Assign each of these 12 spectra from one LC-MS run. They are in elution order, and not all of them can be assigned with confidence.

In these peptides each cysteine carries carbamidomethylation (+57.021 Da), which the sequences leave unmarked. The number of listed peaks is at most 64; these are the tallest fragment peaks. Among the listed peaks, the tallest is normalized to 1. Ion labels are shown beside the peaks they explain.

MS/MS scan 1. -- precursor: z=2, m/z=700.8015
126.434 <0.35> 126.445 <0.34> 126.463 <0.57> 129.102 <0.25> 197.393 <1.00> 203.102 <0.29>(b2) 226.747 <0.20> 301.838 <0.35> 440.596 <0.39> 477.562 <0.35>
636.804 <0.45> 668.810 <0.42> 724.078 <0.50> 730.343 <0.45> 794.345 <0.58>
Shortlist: {"TTEQM[Oxidation]HM[Oxidation]TYAR": "60%"}

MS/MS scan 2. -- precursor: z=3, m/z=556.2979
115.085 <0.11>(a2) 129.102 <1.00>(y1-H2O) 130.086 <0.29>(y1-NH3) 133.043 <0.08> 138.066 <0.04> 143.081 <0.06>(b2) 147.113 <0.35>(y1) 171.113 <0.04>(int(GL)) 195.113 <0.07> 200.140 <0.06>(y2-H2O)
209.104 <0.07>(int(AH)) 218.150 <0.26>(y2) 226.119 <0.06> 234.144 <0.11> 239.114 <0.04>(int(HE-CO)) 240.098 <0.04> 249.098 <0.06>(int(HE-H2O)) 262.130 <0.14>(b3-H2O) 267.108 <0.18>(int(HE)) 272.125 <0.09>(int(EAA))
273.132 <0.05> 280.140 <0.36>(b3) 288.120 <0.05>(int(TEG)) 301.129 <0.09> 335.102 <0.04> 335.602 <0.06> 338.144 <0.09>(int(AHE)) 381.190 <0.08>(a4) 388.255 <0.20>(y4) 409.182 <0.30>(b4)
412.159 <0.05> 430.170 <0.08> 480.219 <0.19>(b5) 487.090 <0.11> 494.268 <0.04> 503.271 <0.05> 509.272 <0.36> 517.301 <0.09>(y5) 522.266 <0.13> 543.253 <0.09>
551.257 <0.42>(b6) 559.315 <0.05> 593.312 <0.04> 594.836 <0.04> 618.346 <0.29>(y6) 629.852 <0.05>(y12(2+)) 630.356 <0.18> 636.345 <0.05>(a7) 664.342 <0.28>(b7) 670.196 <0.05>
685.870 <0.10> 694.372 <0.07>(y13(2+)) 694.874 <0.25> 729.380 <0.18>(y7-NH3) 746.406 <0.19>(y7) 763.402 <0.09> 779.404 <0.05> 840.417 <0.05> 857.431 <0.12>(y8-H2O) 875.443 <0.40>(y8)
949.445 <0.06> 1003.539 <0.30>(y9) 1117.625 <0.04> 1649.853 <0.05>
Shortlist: {"AAHEAALKEQTEGLAK": "99%"}
Modified residues: none; Error: +2.0 ppm; Backbone bonds with an ion: 13 of 15; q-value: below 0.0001; Protein's organism: Sordaria macrospora; Order not fixed by the main ion series: G13-L14

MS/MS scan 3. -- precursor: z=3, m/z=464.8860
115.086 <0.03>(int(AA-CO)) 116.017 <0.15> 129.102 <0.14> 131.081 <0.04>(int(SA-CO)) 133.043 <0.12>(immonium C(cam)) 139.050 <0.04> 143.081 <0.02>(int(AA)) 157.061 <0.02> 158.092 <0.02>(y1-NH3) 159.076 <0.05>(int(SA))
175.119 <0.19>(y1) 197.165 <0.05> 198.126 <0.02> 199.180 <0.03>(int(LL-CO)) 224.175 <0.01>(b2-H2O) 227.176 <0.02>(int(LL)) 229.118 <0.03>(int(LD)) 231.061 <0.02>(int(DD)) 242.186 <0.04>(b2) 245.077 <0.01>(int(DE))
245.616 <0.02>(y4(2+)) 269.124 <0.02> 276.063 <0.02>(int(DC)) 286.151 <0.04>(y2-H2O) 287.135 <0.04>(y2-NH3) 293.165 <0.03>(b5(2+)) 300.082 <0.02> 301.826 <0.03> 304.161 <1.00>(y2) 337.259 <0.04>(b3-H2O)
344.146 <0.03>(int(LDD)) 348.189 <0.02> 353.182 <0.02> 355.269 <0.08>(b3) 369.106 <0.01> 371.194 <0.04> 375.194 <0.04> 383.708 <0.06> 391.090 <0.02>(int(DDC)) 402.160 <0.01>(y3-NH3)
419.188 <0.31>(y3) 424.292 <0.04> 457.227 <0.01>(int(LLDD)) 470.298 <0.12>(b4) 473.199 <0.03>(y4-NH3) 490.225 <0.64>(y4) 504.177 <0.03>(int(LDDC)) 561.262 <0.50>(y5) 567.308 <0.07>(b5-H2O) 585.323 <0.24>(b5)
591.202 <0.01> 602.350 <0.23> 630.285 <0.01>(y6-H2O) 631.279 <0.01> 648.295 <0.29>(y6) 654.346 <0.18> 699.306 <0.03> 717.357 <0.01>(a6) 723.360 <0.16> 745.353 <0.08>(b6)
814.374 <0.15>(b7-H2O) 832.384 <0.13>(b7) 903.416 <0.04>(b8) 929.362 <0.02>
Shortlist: {"KLLDDCSAADER": "99%"}
Modified residues: only the fixed ones; Error: +0.8 ppm; Backbone bonds with an ion: 10 of 11; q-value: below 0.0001; Protein's organism: Sordaria macrospora; Order not fixed by the main ion series: K1-L2

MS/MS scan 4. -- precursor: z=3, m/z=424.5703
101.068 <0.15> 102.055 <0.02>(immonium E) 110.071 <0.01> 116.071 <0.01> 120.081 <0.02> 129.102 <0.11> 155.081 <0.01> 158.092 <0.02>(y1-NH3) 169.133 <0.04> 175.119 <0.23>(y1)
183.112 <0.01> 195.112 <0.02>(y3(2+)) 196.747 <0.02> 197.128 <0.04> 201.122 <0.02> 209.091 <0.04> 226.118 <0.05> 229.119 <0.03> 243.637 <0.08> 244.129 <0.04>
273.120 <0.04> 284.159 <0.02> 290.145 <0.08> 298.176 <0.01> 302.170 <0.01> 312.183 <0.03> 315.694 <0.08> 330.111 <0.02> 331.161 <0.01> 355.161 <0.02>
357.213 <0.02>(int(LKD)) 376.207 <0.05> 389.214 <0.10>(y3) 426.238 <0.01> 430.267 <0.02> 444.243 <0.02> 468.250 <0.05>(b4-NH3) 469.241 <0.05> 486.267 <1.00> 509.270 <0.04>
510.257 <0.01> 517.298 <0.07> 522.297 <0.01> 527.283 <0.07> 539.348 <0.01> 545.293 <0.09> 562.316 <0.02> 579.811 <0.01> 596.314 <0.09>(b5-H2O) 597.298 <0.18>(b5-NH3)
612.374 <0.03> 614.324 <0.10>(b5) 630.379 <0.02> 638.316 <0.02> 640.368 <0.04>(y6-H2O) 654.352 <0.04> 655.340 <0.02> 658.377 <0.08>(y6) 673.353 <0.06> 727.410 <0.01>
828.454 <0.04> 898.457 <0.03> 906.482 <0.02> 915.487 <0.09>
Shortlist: {"QLKDEVIGDVR": "70%", "QLKDEVIGVDR": "5%"}
The order of two neighbouring residues is in doubt.

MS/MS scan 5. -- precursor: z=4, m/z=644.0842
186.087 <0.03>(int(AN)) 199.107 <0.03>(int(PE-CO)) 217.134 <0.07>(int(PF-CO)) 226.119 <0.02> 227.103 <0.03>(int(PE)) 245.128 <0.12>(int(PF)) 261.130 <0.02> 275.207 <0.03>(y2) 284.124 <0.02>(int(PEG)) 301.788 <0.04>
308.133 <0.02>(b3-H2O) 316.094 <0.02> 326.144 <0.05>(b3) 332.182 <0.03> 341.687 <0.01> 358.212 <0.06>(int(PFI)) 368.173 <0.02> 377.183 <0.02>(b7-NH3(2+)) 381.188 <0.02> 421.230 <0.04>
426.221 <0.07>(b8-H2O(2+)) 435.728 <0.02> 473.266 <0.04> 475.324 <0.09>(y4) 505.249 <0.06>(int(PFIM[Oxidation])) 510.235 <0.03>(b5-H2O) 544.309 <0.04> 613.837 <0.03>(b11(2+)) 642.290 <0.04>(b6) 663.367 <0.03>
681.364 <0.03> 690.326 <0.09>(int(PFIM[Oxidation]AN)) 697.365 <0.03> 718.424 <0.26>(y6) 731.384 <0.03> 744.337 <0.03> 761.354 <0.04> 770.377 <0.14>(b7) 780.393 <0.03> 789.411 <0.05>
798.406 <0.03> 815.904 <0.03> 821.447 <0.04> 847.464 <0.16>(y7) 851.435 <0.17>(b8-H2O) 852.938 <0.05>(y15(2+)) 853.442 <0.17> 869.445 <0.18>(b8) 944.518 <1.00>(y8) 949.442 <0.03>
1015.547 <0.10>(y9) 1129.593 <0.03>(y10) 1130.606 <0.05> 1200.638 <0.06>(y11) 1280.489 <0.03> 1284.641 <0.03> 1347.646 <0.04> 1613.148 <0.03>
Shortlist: {"TSHTTNKVPFIM[Oxidation]ANAPEGWSLKK": "99%"}
Modified residues: oxidation on M12; Error: -1.2 ppm; Backbone bonds with an ion: 13 of 22; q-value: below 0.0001; Protein's organism: Sordaria macrospora; Order not fixed by the main ion series: T1-H3, T4-N6, P9-I11, G18-W19, S20-L21

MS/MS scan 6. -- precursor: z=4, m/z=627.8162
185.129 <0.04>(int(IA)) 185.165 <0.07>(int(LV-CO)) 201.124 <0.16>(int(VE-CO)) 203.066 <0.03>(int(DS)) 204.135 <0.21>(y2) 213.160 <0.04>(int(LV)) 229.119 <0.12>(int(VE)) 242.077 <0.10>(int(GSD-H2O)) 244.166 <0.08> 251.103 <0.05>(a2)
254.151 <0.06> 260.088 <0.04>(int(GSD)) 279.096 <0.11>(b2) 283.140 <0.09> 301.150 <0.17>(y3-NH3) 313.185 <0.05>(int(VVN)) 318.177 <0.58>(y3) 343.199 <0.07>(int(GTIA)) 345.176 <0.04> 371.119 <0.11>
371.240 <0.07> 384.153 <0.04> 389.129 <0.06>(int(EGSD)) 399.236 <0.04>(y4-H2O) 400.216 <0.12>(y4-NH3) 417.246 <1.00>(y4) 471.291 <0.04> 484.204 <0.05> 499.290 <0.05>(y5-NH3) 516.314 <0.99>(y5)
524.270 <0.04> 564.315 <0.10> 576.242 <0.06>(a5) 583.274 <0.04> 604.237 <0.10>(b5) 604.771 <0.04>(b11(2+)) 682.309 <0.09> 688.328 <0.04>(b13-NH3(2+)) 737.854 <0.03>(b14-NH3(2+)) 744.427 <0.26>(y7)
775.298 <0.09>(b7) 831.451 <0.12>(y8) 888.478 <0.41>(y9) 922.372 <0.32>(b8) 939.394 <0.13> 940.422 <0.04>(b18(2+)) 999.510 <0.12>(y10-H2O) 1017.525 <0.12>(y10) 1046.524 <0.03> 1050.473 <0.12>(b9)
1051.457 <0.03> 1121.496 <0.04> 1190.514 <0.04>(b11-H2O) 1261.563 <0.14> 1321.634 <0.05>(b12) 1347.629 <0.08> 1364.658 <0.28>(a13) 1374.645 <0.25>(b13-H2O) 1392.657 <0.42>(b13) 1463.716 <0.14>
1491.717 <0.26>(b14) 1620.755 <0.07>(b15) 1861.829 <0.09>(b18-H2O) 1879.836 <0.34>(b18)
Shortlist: {"YDSTHGNFKGTIAVEGSDLVVNGK": "99%"}
Modified residues: none; Error: +2.6 ppm; Backbone bonds with an ion: 17 of 23; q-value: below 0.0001; Protein's organism: Sordaria macrospora; Order not fixed by the main ion series: Y1-D2, S3-H5, G6-N7, G10-T11, G23-K24

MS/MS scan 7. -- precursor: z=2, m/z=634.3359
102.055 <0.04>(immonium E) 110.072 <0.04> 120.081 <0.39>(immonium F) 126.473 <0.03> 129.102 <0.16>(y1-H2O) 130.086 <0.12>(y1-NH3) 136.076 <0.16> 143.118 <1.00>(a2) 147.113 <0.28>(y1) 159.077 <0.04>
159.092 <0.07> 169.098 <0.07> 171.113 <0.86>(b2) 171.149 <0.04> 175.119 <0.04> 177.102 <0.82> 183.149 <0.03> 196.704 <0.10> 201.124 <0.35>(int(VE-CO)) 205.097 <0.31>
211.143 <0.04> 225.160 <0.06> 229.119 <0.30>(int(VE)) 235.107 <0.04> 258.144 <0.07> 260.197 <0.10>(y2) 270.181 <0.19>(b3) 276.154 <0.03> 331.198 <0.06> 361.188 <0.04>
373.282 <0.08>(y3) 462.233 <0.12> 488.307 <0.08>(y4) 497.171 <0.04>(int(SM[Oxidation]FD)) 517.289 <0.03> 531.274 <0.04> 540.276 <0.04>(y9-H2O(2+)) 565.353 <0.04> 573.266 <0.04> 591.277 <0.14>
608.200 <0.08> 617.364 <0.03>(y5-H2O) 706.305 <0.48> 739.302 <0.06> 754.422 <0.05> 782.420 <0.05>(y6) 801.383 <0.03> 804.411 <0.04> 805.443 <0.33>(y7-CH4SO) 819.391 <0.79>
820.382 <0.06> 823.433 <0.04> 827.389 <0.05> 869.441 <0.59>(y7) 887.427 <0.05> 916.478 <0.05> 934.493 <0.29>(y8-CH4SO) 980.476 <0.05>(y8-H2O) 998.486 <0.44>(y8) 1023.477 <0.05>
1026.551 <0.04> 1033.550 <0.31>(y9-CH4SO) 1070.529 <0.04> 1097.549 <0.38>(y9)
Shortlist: {"AVVESM[Oxidation]FDLIK": "99%"}
Modified residues: oxidation on M6; Error: +3.4 ppm; Backbone bonds with an ion: 8 of 10; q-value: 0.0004; Protein's organism: Sordaria macrospora; Order not fixed by the main ion series: A1-V2, M6-F7

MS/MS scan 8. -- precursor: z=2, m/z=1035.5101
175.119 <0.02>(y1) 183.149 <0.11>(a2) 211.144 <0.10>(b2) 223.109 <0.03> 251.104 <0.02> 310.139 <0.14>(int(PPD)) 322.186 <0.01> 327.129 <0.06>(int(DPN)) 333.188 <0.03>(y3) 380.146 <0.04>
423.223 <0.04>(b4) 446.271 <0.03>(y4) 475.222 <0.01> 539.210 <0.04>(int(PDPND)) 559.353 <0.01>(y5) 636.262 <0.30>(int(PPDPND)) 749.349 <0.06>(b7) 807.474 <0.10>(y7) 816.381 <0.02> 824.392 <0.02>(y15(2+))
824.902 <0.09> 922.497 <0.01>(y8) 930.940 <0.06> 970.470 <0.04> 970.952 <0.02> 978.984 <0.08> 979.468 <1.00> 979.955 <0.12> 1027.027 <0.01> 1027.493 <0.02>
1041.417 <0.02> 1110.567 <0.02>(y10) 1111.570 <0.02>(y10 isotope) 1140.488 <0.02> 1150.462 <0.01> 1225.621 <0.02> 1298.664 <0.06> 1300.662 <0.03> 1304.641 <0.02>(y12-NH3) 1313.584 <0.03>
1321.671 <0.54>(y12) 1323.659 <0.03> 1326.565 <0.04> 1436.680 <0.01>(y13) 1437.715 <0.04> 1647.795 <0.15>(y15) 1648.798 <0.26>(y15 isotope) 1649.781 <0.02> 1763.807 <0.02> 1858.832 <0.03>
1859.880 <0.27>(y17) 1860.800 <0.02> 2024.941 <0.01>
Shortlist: {"IPPDPNDPNSTDTFILASR": "99%"}
Modified residues: none; Error: -0.4 ppm; Backbone bonds with an ion: 11 of 18; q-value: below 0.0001; Protein's organism: Sordaria macrospora; Order not fixed by the main ion series: I1-P2, P3-D4, P5-N6, P8-N9, S10-T11, T13-F14, A17-S18

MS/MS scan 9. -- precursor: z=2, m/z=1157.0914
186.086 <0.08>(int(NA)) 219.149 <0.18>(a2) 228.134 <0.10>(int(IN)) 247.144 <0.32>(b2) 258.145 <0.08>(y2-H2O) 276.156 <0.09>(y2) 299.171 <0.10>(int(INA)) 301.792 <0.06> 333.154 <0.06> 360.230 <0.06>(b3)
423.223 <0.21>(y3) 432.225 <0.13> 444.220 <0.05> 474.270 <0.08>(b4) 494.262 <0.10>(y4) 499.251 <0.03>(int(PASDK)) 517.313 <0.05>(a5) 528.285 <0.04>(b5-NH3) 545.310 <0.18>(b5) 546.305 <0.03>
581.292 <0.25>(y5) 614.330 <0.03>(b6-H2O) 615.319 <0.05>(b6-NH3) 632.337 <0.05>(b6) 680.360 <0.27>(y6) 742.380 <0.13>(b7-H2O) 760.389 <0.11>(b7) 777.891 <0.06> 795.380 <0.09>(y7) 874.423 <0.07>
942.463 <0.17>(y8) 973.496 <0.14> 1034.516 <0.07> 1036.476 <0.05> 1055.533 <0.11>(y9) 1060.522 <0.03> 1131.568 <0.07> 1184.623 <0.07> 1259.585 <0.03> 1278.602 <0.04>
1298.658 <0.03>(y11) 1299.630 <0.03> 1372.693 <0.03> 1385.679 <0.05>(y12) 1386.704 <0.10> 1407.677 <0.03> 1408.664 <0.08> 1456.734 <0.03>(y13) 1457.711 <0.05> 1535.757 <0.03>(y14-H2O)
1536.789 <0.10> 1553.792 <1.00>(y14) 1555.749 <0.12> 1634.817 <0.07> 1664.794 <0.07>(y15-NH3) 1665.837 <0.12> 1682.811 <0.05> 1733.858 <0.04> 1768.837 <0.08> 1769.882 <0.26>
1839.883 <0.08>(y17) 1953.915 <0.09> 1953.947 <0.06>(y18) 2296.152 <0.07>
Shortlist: {"FVINASQPASDKIFDVSAFEK": "99%"}
Modified residues: none; Error: -0.3 ppm; Backbone bonds with an ion: 17 of 20; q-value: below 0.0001; Protein's organism: Sordaria macrospora; Order not fixed by the main ion series: F1-V2, D11-K12, E20-K21

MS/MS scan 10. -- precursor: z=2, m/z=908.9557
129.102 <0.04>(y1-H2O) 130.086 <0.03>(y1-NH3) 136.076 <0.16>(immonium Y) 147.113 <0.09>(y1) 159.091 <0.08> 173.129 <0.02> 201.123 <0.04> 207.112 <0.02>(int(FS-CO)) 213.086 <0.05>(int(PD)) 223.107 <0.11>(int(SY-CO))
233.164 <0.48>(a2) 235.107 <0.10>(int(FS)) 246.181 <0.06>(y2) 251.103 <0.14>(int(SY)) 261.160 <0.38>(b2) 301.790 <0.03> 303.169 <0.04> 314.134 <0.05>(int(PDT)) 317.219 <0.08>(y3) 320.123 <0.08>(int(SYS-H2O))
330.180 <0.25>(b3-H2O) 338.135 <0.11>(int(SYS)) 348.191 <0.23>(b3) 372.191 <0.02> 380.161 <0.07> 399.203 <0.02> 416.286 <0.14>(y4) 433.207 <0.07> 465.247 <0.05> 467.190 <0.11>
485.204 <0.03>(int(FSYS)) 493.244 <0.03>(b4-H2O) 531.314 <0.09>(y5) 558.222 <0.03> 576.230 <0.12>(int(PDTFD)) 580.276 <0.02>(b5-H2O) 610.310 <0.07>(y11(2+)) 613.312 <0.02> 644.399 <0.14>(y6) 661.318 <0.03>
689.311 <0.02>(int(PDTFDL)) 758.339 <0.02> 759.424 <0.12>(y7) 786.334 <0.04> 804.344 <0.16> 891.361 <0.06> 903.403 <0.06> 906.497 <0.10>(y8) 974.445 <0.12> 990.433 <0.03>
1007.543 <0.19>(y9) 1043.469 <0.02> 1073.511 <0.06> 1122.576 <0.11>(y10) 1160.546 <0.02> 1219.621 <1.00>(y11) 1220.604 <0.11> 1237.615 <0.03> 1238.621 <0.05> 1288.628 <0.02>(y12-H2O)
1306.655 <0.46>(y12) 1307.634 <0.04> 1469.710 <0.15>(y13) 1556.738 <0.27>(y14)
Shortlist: {"IFSYSPDTFDLDVAVK": "99%"}
Modified residues: none; Error: +2.1 ppm; Backbone bonds with an ion: 14 of 15; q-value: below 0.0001; Protein's organism: Sordaria macrospora; Order not fixed by the main ion series: I1-F2

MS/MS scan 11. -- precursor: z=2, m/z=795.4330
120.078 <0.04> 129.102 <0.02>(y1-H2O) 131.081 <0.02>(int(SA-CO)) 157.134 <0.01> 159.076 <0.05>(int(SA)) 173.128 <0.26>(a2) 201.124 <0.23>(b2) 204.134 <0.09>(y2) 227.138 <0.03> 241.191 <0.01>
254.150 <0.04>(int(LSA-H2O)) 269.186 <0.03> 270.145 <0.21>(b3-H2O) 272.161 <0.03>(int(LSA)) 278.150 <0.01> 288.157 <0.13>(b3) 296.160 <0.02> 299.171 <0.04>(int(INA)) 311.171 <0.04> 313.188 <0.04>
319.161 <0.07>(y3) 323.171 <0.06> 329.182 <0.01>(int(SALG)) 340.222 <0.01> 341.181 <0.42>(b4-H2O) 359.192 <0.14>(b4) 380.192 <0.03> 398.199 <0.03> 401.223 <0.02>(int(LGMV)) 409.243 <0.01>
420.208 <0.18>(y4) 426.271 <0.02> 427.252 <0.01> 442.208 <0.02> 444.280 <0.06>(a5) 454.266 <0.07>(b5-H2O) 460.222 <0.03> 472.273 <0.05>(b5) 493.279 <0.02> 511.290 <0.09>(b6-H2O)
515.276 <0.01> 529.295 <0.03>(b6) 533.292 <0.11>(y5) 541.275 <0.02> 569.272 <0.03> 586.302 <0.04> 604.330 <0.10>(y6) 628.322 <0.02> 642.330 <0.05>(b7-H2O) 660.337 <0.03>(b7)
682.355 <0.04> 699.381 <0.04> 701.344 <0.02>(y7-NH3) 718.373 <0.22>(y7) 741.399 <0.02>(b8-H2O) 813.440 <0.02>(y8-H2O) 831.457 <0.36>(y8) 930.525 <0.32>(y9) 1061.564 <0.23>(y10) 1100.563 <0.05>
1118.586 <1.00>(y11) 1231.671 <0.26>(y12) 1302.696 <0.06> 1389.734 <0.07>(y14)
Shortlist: {"SLSALGMVINALTDGK": "99%"}
Modified residues: none; Error: +1.3 ppm; Backbone bonds with an ion: 13 of 15; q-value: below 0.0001; Protein's organism: Sordaria macrospora; Order not fixed by the main ion series: S1-L2, G15-K16

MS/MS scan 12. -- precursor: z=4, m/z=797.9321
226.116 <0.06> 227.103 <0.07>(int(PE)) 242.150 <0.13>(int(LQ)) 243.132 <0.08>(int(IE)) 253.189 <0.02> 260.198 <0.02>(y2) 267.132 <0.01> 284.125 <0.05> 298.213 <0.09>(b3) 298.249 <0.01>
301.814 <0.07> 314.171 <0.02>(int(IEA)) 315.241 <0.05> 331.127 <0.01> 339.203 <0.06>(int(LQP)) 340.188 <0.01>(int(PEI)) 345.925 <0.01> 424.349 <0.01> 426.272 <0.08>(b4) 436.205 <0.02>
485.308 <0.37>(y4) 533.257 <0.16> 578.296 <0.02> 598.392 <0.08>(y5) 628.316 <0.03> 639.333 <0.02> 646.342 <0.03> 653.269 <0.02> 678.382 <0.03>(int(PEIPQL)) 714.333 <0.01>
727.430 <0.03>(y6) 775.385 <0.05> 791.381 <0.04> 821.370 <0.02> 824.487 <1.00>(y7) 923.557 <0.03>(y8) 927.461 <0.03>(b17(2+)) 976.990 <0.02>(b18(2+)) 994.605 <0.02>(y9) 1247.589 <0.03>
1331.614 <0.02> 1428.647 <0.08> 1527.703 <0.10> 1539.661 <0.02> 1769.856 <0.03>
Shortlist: {"ALLQPTTSLDDLHSVDFVIEAVPEIPQLK": "90%"}
Modified residues: none; Error: -0.7 ppm; Backbone bonds with an ion: 11 of 28; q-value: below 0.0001; Protein's organism: Sordaria macrospora; Order not fixed by the main ion series: A1-L3, P5-F17, I19-E20, P26-Q27, L28-K29

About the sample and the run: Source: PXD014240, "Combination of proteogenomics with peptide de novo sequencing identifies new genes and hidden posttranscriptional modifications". The sample originates from Sordaria macrospora. Conditions of this sample: strain: R19027 (wild type); genotype: wild type; genome: PRJNA391581; material: mycelium; time: 7 days; medium: BMM liquid medium; method: trypsin digestion, pH 8. Enzyme used for proteolysis: trypsin.